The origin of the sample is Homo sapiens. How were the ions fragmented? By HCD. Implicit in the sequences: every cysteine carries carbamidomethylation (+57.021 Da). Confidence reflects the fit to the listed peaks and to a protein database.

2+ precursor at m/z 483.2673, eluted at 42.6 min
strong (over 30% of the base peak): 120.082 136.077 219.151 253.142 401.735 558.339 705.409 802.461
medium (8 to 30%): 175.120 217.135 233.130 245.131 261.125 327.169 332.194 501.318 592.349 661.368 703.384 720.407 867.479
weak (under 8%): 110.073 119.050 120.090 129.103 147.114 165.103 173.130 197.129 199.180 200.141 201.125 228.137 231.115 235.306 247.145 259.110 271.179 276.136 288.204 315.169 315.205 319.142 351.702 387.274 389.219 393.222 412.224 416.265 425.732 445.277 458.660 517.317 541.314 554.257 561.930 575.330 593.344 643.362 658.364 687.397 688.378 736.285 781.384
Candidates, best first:
* YPFGNVLR - 99%
PTMs: none
Theoretical neutral mass: 964.5131 Da
Matched intensity: 64%
Backbone bonds with an ion: 7 of 7
Source protein: N-acylethanolamine-hydrolyzing acid amidase (NAAA, Q02083)
Residues: 146-153
Taxon: Homo sapiens
Fragment matches:
120.082: imm F
136.077: imm Y
175.120: y1
217.135: int. PF-CO
233.130: a2
245.131: int. PF
261.125: b2
271.179: y2-NH3
288.204: y2
319.142: int. FGN
387.274: y3
393.222: y7-NH3++
401.735: y7++
501.318: y4
541.314: y5-NH3
558.339: y5
688.378: y6-NH3
705.409: y6
802.461: y7